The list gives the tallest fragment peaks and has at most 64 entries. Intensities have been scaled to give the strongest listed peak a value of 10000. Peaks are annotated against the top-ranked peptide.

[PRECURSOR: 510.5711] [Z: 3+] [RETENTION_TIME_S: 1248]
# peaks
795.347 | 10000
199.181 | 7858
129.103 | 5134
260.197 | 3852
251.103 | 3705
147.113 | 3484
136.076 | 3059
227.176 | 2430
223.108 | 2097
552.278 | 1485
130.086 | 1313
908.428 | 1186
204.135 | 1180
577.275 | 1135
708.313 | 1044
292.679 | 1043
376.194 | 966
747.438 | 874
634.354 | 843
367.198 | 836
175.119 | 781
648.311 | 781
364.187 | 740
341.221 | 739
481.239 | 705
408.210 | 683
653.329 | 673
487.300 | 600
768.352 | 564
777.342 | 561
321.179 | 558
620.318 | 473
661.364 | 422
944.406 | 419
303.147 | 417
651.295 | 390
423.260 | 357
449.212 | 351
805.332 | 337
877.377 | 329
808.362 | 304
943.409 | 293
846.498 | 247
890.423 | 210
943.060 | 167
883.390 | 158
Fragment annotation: y1 147.11 | y2 204.14 | y3 367.20 | y4 481.24 | y5 552.28 | y6 653.33 | y7 768.35 | b3 449.21 | b4 577.28 | b5 648.31 | b7 877.38 | y1-H2O 129.10 | y1-NH3 130.09 | b2-NH3 303.15 | a5 620.32 | Y immonium 136.08
ID: YREQANDTANYGK
How sure: 99%
Modified residues: none
Elemental formula: C64H96N20O24
Share of listed intensity explained: 33%
Backbone bonds with an ion: 10 of 12
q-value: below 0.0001
Species: Mus musculus
Neutral mass: 1528.691 Da

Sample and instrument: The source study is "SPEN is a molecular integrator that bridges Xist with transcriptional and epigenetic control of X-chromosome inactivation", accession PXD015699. Source organism: Mus musculus. Experimental condition: material: nuclear extract; extract: GFP-trap immunoprecipitate. Peptides were generated by digestion with trypsin. Measured on Q Exactive HF-X (HCD).